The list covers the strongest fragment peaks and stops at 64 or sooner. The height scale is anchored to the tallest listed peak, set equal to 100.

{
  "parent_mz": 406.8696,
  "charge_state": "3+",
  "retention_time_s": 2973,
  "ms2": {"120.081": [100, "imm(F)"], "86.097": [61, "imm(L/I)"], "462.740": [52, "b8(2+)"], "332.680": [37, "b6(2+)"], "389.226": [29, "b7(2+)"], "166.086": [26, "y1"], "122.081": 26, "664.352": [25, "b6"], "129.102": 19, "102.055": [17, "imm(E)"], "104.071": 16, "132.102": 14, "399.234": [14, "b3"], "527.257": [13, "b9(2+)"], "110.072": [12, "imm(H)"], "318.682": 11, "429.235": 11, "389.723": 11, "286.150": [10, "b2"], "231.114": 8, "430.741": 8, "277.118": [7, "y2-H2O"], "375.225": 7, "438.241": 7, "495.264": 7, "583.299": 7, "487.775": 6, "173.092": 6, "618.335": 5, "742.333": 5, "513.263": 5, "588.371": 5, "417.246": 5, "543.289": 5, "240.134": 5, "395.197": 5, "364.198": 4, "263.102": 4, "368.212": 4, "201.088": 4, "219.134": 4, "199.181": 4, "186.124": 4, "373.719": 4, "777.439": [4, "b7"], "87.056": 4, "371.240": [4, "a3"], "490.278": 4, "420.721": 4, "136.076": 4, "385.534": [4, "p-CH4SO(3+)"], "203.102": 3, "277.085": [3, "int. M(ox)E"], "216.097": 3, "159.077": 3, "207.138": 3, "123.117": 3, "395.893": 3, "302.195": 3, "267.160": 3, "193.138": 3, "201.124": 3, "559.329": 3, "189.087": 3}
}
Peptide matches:
#1 REIAGHIM(ox)EF, probability 99%
Modifications: oxidation on M8; Molecular formula: C53H83N15O16S; Matched intensity: 59%; Backbone bonds with an ion: 6 of 9; Source protein: Pumilio homolog 1 (PUM1, Q14671); Location: 847-856; Measured neutral mass: 1217.587 Da; Residues whose order the peaks leave open: R1-E2, A4-H6

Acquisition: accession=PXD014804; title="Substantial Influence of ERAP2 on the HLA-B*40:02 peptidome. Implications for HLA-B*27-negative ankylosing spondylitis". The specimen is from Homo sapiens. Sample details: strain: HMy2.C1R transfected with HLA-B*40:02; material: B lymphoblastoid cells; extract: HLA class I-bound peptides (W6/32 immunoaffinity, acid elution). Note that the peptides were measured with no protease digestion. Note that the data were acquired on Q Exactive with HCD fragmentation.